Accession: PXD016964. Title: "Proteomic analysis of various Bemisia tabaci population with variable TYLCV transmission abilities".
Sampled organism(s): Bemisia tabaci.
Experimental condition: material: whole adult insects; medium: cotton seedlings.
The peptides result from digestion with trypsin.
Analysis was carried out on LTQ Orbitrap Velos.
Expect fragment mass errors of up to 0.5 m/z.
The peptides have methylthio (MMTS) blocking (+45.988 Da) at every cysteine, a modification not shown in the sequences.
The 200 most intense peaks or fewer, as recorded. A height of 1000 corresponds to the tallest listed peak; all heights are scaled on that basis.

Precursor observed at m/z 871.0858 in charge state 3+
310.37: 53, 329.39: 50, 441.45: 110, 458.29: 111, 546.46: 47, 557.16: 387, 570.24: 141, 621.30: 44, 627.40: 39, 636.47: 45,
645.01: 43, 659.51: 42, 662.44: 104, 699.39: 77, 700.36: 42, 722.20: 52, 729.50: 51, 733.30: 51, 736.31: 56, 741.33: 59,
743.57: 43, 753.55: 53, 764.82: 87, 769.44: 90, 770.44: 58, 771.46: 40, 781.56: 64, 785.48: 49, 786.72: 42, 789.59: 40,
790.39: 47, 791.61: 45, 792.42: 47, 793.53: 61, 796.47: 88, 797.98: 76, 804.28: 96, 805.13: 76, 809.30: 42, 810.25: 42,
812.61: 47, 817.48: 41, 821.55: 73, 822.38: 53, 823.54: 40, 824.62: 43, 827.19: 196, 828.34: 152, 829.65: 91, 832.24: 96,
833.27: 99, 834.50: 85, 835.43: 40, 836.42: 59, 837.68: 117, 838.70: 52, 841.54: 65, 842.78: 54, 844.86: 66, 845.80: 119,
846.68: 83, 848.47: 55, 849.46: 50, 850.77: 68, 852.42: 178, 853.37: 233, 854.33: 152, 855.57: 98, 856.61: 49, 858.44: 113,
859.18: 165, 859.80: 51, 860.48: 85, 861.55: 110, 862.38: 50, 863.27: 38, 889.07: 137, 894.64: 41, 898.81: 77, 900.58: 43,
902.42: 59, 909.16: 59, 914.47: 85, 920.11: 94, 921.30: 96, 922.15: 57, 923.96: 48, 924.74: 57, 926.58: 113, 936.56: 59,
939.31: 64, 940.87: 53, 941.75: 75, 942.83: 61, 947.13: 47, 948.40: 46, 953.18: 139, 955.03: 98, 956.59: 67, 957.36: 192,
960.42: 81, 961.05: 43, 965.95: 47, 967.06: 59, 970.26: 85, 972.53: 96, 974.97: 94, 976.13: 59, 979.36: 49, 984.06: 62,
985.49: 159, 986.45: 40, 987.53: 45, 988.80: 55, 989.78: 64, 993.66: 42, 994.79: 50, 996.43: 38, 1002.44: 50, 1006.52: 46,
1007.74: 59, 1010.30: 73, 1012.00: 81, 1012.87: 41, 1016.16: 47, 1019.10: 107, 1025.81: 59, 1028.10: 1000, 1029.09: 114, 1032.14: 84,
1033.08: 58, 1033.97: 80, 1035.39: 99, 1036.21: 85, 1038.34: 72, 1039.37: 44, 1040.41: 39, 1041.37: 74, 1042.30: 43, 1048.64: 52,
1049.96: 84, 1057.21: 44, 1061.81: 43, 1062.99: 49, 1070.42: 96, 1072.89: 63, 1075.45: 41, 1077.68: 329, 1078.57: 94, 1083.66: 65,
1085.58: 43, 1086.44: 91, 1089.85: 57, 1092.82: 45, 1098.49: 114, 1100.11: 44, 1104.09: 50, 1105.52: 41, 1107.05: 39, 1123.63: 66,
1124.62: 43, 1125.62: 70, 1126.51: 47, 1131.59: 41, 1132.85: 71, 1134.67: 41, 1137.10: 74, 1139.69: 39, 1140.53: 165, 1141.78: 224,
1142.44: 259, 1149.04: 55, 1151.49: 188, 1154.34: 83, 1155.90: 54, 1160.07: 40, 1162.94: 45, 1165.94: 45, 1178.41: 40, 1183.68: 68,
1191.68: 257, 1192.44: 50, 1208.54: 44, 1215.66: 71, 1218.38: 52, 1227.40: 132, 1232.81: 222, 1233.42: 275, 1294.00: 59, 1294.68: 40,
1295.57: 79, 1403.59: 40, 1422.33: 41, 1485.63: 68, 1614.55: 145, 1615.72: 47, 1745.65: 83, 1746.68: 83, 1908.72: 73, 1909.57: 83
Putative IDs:
1. NDVEVPPAVSSLGYLLEEEEMYK, high
PTMs: none | Chemical formula: C116H179N25O41S | Theoretical neutral mass: 2610.2411 Da | Mass error: -2.1 ppm | Explained intensity: 24% | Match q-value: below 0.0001 | From protein: Class II aldolase/adducin N-terminal domain-containing protein (BEMITA_LOCUS12856, A0A9P0F8T5)
Assignments: 1028.10: y18 2+, 557.16: b5, 1077.68: y19 2+, 1233.42: b22 2+, 1142.44: y20 2+ or b21-H2O 2+, 1191.68: y21 2+, 957.36: y7, 1151.49: b21 2+, 570.24: y4, 845.80: y14 2+, 458.29: b4, 1019.10: y18-H2O 2+, 804.28: b8-H2O, 1070.42: y8, 921.30: b9, 1086.44: b20 2+, 699.39: y5, 922.15: b9 isotope, 1208.54: b12, 700.36: y5 isotope, 1403.59: y11